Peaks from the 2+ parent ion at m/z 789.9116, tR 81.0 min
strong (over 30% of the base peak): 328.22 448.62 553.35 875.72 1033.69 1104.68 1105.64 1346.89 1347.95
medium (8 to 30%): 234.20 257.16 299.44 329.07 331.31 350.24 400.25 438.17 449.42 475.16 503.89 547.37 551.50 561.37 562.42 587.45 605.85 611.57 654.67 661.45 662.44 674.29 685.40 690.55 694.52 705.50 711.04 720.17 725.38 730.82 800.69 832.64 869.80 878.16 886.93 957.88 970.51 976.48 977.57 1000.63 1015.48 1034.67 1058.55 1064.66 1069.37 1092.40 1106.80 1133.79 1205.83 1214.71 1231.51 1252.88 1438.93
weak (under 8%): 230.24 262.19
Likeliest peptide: (ac)-VDAFAGTWKLVDSK
Reliability: 0.99
Elemental formula: C73H111N17O22 | Calculated monoisotopic mass: 1577.8090 Da | Mass error: -0.2 ppm | Matched intensity: 30% | Bonds covered: 8 of 13 | Residues the ladder does not order: V1-D2, W8-K9, L10-D12, S13-K14
Fragment matches: 328.22 [b3], 1033.69 [y9], 1104.68 [y10], 875.72 [y7], 1034.67 [y9+i], 257.16 [b2], 234.20 [y2], 561.37 [y5], 475.16 [b4], 1000.63 [b9-H2O], 976.48 [y8]

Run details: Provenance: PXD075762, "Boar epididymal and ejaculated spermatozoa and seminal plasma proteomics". Sample origin: Sus scrofa domesticus. Sample details: strain: Pietrain; material: epididymal spermatozoa; health: mature fertile; fraction: gel band 18; extract: SDS extraction, SDS-PAGE in-gel tryptic digest. The proteins had been digested by trypsin. The measurements used LTQ Orbitrap Velos as the mass spectrometer and CID for fragmentation. Fragments were measured at unit resolution, so match them within 0.5 m/z.